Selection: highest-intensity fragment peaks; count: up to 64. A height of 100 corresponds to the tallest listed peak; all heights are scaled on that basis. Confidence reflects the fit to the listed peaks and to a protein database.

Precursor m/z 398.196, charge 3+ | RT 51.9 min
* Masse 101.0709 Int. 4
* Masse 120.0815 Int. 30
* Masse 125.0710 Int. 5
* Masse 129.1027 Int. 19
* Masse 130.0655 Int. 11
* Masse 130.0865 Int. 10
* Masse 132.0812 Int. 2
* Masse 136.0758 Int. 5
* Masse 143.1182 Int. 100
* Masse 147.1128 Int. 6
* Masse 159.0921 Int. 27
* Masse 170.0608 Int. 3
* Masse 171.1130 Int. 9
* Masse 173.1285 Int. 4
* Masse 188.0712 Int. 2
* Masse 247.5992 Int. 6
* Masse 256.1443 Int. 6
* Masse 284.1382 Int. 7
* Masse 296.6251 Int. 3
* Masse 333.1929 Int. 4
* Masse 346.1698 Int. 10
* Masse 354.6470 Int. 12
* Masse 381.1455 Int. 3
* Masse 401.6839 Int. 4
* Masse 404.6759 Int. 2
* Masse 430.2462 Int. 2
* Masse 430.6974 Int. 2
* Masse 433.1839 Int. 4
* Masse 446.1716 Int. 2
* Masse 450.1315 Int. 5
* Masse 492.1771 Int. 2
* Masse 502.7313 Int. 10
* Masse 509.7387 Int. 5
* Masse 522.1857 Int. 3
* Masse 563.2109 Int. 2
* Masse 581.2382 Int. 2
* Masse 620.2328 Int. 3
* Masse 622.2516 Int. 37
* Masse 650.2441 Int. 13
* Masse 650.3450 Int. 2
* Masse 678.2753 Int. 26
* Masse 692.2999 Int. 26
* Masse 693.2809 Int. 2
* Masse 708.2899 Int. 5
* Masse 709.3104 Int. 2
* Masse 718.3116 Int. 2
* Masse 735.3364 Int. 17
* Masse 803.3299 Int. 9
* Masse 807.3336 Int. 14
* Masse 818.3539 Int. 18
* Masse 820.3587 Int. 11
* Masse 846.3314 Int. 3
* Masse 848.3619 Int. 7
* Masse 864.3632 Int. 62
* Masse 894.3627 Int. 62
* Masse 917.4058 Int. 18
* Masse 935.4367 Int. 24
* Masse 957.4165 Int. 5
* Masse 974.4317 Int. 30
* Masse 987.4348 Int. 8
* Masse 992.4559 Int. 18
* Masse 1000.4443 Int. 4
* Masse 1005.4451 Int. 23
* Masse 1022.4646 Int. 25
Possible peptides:
#1 GLSPEQLPWK plus a calcium ion in place of two protons (+37.947 Da), site not determined (prob. 90%)
Neutral mass: 1191.566 Da
Fragment matches: [(101.0709, "Q immonium"), (129.1027, "y_1-18"), (130.0865, "y_1-17"), (143.1182, "a_2"), (147.1128, "y_1"), (159.0921, "W immonium"), (171.1130, "b_2"), (333.1929, "y_2"), (430.2462, "y_3"), (502.7313, "y_8-18^2"), (522.1857, "b_5"), (622.2516, "a_6"), (650.2441, "b_6"), (820.3587, "y_6-18"), (935.4367, "y_7"), (1005.4451, "y_8-17"), (1022.4646, "y_8")]

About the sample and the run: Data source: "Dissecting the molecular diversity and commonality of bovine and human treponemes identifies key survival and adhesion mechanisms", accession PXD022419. Cell pellets lysed in SDS/DTT with heating and sonication, FASP digestion with trypsin, desalted; nanoLC on a 50 cm C18 column with a 90 min gradient; Q Exactive data-dependent top-10 HCD. Recorded for this sample: material: cell pellet. Proteolysis was carried out with trypsin. Instrument | Q Exactive.